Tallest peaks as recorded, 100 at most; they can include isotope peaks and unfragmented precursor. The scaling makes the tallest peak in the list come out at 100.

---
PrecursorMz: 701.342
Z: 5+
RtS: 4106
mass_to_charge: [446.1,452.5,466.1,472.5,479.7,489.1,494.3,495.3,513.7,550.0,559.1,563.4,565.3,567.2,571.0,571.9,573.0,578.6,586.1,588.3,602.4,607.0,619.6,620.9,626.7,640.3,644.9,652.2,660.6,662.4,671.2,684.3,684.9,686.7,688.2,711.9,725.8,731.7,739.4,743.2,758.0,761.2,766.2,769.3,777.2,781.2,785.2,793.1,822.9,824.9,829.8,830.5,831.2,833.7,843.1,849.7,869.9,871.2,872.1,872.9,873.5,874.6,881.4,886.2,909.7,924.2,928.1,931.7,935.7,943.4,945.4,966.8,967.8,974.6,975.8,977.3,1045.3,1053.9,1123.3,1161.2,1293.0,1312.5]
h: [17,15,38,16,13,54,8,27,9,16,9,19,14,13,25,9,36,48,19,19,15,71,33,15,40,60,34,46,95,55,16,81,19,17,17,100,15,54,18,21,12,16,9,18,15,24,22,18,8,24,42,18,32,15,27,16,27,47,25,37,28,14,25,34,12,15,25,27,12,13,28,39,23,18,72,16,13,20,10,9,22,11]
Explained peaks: b5-NH3 = 472.5, y5 = 660.6, b13++ = 761.2, y16++ = 928.1, b17++ = 975.8
Candidates, best first:
  KEGSSHNWQHITDQIGMFCFTGLKPEQVER (0.80)
Precursor neutral mass: 3501.674 Da

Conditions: Enzyme: trypsin. These are CID spectra. Fragment tolerance: 0.5 m/z.